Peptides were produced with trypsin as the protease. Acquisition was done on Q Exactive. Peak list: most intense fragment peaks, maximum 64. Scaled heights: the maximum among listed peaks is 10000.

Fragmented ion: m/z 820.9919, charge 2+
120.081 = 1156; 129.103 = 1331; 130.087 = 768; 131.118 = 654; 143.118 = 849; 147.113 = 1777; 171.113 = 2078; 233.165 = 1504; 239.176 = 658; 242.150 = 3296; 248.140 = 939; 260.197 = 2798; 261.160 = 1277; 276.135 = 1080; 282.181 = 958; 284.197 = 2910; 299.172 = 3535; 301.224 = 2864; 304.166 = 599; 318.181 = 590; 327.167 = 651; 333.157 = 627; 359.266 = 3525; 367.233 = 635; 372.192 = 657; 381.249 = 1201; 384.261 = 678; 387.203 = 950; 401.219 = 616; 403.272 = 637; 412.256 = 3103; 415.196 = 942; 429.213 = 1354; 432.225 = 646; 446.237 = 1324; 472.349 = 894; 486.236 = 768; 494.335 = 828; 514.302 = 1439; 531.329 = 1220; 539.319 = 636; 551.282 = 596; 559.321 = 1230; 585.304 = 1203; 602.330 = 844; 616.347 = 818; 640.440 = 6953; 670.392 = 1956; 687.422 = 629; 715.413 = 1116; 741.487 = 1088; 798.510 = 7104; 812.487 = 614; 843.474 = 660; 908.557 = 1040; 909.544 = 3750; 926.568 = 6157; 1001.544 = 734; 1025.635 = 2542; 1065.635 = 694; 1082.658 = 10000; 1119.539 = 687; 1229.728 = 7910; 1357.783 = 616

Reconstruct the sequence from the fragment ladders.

The precursor sits at m/z 820.9919 with charge 2+, so the neutral mass is 1639.969 Da.

y ions read from the C-terminal end; the starting point is water plus a proton (19.018):
y1 147.113: +128.095 = K
y2 260.197: +113.084 = L/I
y3 359.266: +99.069 = V
y4 472.349: +113.083 = L/I
y6 640.440: +168.091 = a mass that would fit A + P
y7 741.487: +101.047 = T
y8 798.510: +57.023 = G
y9 926.568: +128.058 = Q
y10 1025.635: +99.067 = V
y11 1082.658: +57.023 = G
y12 1229.728: +147.070 = F
y13 1357.783: +128.055 = Q
What is left from the last y ion to MH+: 283.19 = a gap, not read here

b series, read from the N-terminus, starting from a proton (1.007):
b2 171.113: +170.106 = a mass that would fit A + V, or G + L/I
b3 284.197: +113.084 = L/I
b4 412.256: +128.059 = Q
b5 559.321: +147.065 = F
b6 616.347: +57.026 = G
b7 715.413: +99.066 = V
b8 843.474: +128.061 = Q
b10 1001.544: +158.070 = a mass that would fit A + S, or G + T

Putting the steps together: (170.106 Da)LQFGVQGT(168.091 Da)LVLK. This is not a full sequence. Leu and Ile weigh the same, so both are written L.

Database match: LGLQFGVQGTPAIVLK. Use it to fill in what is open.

LG weighs 170.106, for the gap of 170.106.
PA weighs 168.090, for the gap of 168.091.
Calculated mass 1639.966 Da; observed 1639.969 Da.

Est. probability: 99%
Labelled peaks: F immonium (120.081); y1-H2O (129.103); y1-NH3 (130.087); a2 (143.118); y1 (147.113); b2 (171.113); internal LQ (242.150); internal QF-CO (248.140); y2 (260.197); internal QF (276.135); internal PAI (282.181); b3 (284.197); internal GLQ (299.172); internal FGV (304.166); internal GTPA (327.167); internal QFG (333.157); y3 (359.266); internal PAIV (381.249); a4 (384.261); b4 (412.256); internal QFGV (432.225); internal GLQF (446.237); y4 (472.349); internal PAIVL (494.335); a5 (531.329); b5 (559.321); b6 (616.347); y6 (640.440); y13-H2O++ (670.392); a7 (687.422); b7 (715.413); y7 (741.487); y8 (798.510); b8 (843.474); y9-H2O (908.557); y9-NH3 (909.544); y9 (926.568); b10 (1001.544); y10 (1025.635); y11-NH3 (1065.635); y11 (1082.658); y12 (1229.728); y13 (1357.783)